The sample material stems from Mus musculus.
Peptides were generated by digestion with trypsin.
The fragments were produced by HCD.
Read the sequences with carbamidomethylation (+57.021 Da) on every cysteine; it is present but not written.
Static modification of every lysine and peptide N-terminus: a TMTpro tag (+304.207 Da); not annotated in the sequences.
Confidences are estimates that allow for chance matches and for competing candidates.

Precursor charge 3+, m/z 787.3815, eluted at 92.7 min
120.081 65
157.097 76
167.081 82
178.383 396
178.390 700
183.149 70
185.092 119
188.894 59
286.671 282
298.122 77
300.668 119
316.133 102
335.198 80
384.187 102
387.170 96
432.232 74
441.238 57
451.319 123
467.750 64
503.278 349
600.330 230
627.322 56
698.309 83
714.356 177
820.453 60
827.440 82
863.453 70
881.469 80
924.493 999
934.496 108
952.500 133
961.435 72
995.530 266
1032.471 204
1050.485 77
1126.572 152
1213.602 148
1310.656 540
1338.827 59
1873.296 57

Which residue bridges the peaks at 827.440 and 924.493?
The gap comes to 97.053. The residue that fits is proline (P), residue mass 97.053.

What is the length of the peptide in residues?
Number of residues: 19.

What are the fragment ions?
627.322 = y5, 714.356 = y6 +S, 827.440 = y7 +I, 924.493 = y8 +P, 995.530 = y9 +A, 1126.572 = y10 +M, 1213.602 = y11 +S, 1310.656 = y12 +P, 698.309 = b3 +ES[+79.9663]P, 1050.485 = b7, 503.278 = b2-H3PO4, 600.330 = b3-H3PO4, 881.469 = b6-H3PO4, 961.435 = b6-H2O, 952.500 = b7-H3PO4, 1032.471 = b7-H2O, 157.097 = internal-PS-CO, 167.081 = internal-PS-H2O, 185.092 = internal-PS, 298.122 = internal-PSM-H2O, 316.133 = internal-PSM, 387.170 = internal-APSM, 120.081 = imm(F)

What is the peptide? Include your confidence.
1) ES[+79.9663]PPPSAPSMAPISFGFTR: almost certain, 99%

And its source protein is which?
G-patch domain and KOW motifs-containing protein (Gpkow, Q56A08), residues 5 to 23.

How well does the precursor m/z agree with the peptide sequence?
m/z calculated: 787.3821. Resulting error: -0.7 ppm.

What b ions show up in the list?
b3 and b7.

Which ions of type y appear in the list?
y5, y6, y7, y8, y9, y10, y11 and y12.